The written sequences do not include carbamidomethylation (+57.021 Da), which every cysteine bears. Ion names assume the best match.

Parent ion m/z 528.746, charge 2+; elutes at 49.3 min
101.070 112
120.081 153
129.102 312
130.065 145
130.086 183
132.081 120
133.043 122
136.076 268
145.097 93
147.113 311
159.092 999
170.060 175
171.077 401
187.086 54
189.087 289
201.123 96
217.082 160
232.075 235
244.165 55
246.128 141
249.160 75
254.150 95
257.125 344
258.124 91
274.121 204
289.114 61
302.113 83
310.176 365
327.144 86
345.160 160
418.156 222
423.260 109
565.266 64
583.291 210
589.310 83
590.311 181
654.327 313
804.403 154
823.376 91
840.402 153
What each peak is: 147.113 is y(1) +K, 310.176 is y(2) +Y, 423.260 is y(3) +L, 583.291 is y(4) +C, 654.327 is y(5) +A, 840.402 is y(6) +W, 217.082 is b(2) +TD, 129.102 is y(1)-H2O, 130.086 is y(1)-NH3, 823.376 is y(6)-NH3, 189.087 is a(2), 232.075 is int AC, 246.128 is int CL-CO, 258.124 is int WA, 274.121 is int CL, 302.113 is int DW, 345.160 is int ACL, 418.156 is int WAC, 133.043 is immonium C(cam), 136.076 is immonium Y, 159.092 is immonium W
Sequences that fit:
#1 TDWACLYK (confidence 99%)
Molecular formula: C48H69N11O14S; Explained intensity: 66%; Bonds covered: 6 of 7; Precursor neutral mass: 1055.477 Da

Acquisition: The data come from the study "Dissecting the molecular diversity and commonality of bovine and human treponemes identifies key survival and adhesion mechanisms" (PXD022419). Conditions of this sample: material: cell pellet. The proteins were cleaved with trypsin. For these measurements the instrument was Q Exactive.